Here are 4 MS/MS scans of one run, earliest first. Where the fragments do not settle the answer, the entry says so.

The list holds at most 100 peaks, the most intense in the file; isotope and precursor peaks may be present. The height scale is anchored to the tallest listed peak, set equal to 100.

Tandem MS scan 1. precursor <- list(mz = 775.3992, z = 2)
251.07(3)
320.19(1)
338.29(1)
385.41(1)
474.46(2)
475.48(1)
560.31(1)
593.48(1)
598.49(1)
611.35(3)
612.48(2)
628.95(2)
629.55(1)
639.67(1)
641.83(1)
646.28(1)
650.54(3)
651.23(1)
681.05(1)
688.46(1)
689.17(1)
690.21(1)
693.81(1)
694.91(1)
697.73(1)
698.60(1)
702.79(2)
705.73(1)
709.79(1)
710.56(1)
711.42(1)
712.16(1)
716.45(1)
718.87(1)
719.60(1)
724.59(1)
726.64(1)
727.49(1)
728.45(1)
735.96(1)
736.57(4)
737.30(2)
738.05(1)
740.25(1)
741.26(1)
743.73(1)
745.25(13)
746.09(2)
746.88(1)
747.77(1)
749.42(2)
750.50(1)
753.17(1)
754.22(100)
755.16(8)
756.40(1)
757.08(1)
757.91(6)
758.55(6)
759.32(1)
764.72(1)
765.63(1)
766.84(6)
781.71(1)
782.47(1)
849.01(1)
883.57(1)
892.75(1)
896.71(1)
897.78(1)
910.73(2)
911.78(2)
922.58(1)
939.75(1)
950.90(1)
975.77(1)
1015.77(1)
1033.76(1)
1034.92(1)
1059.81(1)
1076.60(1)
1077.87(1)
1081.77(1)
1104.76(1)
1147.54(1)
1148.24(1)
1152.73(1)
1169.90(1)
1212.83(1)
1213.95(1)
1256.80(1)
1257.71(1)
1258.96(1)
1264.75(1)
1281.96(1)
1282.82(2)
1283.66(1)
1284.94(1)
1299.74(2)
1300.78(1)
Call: LHSMK[Carbamyl]EGIHAQQK, very low
Annotated peaks: [(611.35, "y5"), (910.73, "y8"), (1299.74, "y11"), (650.54, "y11++"), (251.07, "b2"), (911.78, "y8 iso1"), (1300.78, "y11 iso1")]

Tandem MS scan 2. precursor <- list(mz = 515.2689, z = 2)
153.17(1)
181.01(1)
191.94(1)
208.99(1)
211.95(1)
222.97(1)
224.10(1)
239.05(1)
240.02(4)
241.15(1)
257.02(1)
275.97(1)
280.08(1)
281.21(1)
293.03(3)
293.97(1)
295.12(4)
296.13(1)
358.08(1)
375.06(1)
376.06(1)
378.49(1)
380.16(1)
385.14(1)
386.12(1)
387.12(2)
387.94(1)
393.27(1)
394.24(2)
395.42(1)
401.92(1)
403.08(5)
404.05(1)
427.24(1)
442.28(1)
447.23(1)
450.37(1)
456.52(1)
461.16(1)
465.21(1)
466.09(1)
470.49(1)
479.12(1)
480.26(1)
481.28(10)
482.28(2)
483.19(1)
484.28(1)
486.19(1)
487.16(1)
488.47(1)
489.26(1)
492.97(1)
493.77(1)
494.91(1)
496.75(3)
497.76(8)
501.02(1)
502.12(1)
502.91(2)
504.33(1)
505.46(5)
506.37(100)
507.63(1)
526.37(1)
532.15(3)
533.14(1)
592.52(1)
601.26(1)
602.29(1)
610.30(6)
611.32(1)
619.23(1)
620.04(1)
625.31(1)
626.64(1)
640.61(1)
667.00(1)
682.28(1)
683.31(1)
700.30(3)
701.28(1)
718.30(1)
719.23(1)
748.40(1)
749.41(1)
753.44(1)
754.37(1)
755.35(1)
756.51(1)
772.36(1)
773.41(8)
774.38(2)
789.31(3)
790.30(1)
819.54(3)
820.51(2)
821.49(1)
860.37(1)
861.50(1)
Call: QQYESVAAK[Label:13C(6)], high
Annotated peaks: [(295.12, "y3"), (481.28, "y5"), (610.30, "y6"), (773.41, "y7"), (387.12, "y7++"), (240.02, "b2-NH3"), (403.08, "b3-NH3"), (532.15, "b4-NH3"), (789.31, "b7-NH3"), (506.37, "p-H2O++"), (404.05, "b3-NH3 iso1"), (482.28, "y5 iso1"), (533.14, "b4-NH3 iso1"), (611.32, "y6 iso1"), (774.38, "y7 iso1"), (790.30, "b7-NH3 iso1")]

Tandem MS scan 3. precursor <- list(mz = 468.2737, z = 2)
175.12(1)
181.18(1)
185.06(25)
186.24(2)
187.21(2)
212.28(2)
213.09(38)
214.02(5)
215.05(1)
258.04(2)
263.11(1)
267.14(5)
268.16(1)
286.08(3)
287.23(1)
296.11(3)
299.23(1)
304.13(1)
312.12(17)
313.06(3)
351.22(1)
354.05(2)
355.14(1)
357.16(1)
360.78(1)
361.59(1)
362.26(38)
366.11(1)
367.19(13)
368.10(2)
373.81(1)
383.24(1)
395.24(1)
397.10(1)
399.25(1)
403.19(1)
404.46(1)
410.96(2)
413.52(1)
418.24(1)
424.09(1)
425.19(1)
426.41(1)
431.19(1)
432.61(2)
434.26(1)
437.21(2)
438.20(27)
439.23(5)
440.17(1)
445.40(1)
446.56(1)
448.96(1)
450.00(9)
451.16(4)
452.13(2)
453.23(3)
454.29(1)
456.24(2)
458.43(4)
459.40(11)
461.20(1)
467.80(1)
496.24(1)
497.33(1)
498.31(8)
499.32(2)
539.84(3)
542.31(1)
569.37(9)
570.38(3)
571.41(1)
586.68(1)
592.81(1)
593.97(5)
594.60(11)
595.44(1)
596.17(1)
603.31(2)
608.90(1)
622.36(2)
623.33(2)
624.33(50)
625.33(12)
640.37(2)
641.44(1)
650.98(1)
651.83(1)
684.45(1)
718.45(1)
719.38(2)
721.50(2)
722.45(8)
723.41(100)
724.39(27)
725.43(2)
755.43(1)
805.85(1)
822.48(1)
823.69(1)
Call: LVVWAADR[Label:13C(6)], high
Annotated peaks: [(296.11, "y2"), (367.19, "y3"), (438.20, "y4"), (624.33, "y5"), (723.41, "y6"), (362.26, "y6++"), (213.09, "b2"), (312.12, "b3"), (498.31, "b4"), (569.37, "b5"), (640.37, "b6"), (623.33, "b6-NH3"), (185.06, "a2"), (459.40, "p-H2O++"), (368.10, "y3 iso1"), (439.23, "y4 iso1"), (499.32, "b4 iso1"), (570.38, "b5 iso1"), (625.33, "y5 iso1"), (641.44, "b6 iso1"), (724.39, "y6 iso1")]

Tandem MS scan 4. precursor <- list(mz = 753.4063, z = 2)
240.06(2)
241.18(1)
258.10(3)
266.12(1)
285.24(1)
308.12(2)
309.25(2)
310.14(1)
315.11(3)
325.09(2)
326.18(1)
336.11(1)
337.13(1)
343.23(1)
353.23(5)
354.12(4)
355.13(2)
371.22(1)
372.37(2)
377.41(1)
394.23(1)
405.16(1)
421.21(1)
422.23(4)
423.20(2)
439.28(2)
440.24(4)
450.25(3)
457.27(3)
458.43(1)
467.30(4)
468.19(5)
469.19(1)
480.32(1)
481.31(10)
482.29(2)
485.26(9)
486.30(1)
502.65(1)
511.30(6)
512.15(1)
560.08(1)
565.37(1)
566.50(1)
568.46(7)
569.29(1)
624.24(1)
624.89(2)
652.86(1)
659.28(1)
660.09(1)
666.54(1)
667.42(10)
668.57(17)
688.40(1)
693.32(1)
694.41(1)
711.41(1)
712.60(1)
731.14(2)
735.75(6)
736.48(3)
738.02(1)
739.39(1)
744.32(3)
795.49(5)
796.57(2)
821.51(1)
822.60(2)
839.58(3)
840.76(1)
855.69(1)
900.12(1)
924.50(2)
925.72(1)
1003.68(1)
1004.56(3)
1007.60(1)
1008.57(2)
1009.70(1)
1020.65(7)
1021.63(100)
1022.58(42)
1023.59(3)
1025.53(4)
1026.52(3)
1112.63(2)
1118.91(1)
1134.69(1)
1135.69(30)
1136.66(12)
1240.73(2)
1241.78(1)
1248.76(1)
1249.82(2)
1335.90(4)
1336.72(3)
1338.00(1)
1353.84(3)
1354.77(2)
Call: GISLNPEQWSQLK[Label:13C(6)], high
Annotated peaks: [(481.31, "y4"), (667.42, "y5"), (795.49, "y6"), (1021.63, "y8"), (511.30, "y8++"), (1135.69, "y9"), (568.46, "y9++"), (624.89, "y10++"), (668.57, "y11++"), (258.10, "b3"), (485.26, "b5"), (839.58, "b8"), (1025.53, "b9"), (1240.73, "b11"), (1353.84, "b12"), (1004.56, "y8-NH3"), (240.06, "b3-H2O"), (353.23, "b4-H2O"), (467.30, "b5-H2O"), (468.19, "b5-NH3"), (1008.57, "b9-NH3"), (457.27, "a5"), (469.19, "b5-NH3 iso1"), (482.29, "y4 iso1"), (486.30, "b5 iso1"), (796.57, "y6 iso1"), (840.76, "b8 iso1"), (1009.70, "b9-NH3 iso1"), (1022.58, "y8 iso1"), (1026.52, "b9 iso1"), (1136.66, "y9 iso1"), (1241.78, "b11 iso1"), (1354.77, "b12 iso1")]

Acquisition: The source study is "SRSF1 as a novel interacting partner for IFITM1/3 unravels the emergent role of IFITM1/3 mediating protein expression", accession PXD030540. Material from Homo sapiens was analysed. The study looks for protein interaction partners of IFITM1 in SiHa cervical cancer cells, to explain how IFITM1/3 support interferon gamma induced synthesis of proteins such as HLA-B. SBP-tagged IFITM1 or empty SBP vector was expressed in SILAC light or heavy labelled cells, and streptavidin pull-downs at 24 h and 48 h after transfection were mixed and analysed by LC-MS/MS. Experimental condition: strain: SiHa; material: cell lysate streptavidin pull-down eluate; time: 24 h after transfection; extract: streptavidin affinity purification; silac mix: SBP-IFITM1 pull-down vs SBP-empty vector pull-down. The sample was digested using trypsin. Instrument: LTQ Orbitrap Elite (fragmentation by CID). Fragments were measured at unit resolution, so match them within 0.5 m/z.